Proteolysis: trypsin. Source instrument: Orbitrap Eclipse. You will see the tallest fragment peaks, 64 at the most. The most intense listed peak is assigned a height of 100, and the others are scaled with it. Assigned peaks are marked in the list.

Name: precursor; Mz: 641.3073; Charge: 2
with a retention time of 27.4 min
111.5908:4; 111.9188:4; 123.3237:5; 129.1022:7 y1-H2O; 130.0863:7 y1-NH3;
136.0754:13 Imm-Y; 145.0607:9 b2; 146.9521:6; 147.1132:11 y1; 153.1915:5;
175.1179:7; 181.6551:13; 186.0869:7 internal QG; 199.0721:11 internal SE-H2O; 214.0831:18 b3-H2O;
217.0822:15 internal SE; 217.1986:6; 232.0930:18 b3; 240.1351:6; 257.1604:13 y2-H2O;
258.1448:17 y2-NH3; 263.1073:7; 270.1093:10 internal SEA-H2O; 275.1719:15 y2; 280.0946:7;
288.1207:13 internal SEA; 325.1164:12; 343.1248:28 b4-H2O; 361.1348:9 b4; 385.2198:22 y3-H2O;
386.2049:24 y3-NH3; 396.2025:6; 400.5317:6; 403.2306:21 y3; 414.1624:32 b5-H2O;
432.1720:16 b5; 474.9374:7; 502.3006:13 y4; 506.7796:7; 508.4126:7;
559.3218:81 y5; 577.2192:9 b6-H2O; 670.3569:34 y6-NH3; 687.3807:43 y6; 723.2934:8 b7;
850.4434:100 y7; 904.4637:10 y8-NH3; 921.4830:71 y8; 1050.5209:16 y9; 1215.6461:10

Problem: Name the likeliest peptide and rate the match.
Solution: SGSEAYQGVQQK
Certainty: 99%